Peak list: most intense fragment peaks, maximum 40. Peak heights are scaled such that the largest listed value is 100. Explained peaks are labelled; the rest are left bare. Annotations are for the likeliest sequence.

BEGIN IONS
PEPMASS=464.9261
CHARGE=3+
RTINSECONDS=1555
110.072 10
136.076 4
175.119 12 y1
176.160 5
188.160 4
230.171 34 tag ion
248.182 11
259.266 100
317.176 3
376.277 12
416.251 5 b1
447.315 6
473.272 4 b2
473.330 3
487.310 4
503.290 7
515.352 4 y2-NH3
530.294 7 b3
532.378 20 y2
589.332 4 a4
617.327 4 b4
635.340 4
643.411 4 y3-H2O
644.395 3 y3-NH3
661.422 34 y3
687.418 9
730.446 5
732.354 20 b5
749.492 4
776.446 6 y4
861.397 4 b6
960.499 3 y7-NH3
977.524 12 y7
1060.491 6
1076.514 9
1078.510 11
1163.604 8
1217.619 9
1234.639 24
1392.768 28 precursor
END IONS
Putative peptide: [TMT6plex]-WGGSDEK[TMT6plex]R
How sure: near certain
Molecular formula: C55[13C]8H99N15[15N]2O18
Theoretical neutral mass: 1391.7563 Da
Backbone bonds with an ion: 7 of 7
Protein match: Probable NADH-dependent flavin oxidoreductase YqiG (yqiG, P54524)
Position in protein: 191-198
Observed mass: 1391.756 Da
Order not shown by the fragments: none

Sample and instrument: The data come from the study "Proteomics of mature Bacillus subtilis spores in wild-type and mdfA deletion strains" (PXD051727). Taxon: Bacillus subtilis PY79. Recorded for this sample: strain: PY79; material: mature spores; extract: high pH reversed-phase peptide fraction; fraction: 4. The peptides result from digestion with trypsin. The peptides were measured on Orbitrap Fusion.